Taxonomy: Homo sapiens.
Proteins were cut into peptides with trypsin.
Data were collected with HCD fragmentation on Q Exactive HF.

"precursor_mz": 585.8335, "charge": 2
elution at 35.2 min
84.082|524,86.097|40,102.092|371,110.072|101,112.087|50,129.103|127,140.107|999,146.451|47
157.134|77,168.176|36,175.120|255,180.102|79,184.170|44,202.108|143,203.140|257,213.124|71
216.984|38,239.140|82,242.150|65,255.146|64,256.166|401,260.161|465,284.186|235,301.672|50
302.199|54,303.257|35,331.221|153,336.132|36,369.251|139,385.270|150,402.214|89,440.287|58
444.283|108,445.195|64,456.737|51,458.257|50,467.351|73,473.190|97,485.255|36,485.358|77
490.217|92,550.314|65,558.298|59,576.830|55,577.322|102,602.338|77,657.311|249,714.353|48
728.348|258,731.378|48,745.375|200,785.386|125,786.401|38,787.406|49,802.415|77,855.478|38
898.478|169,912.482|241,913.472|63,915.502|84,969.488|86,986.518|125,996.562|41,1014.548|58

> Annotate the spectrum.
{"y1": 175.120, "y2": 331.221, "y5": 602.338, "y5²⁺": 301.672, "y6": 731.378, "y7": 802.415, "y8": 915.502, "y8²⁺": 458.257, "y9²⁺": 550.314, "b2": 256.166, "b3": 369.251, "b4": 440.287, "b9": 996.562, "y6-NH3": 714.353, "y7-NH3": 785.386, "y8-NH3": 898.478, "b2-NH3": 239.140, "precursor-H2O²⁺": 576.830, "precursor-NH3²⁺": 577.322, "imm(L/I)": 86.097, "imm(R-NH3)": 112.087}

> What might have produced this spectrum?
AK[+56.0262]LAEAAERR
Probability correct: 90%